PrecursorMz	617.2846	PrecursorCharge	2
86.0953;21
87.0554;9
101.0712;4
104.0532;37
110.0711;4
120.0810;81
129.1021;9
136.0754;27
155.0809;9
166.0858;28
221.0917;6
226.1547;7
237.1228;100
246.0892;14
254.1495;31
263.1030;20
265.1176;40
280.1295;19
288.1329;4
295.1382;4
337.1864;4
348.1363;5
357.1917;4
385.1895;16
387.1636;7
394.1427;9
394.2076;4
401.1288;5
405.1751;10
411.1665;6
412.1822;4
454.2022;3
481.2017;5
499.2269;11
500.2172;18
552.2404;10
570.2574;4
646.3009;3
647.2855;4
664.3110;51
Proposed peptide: TYFSAPGVMNF
Confidence in the match: 0.99
Error: +0.9 ppm; From protein: Protein CASC3 (CASC3, O15234); Protein's organism: Homo sapiens; Observed mass: 1232.555 Da
Fragment annotation: 166.0858 [y1 +F] | 280.1295 [y2 +N] | 411.1665 [y3 +M] | 664.3110 [y6 +PGV] | 265.1176 [b2 +TY] | 412.1822 [b3 +F] | 499.2269 [b4 +S] | 570.2574 [b5 +A] | 263.1030 [y2-NH3] | 394.1427 [y3-NH3] | 647.2855 [y6-NH3] | 481.2017 [b4-H2O] | 552.2404 [b5-H2O] | 237.1228 [a2] | 155.0809 [internal PG] | 246.0892 [internal MN] | 254.1495 [internal PGV] | 385.1895 [internal PGVM] | 87.0554 [imm. N] | 104.0532 [imm. M] | 120.0810 [imm. F] | 136.0754 [imm. Y]

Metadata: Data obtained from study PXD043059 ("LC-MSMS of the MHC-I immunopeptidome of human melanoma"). The sample was taken from Homo sapiens. The sample: extract: MHC class I immunoprecipitated peptides. The peptides were analyzed without enzymatic digestion. Data acquired on orbitrap.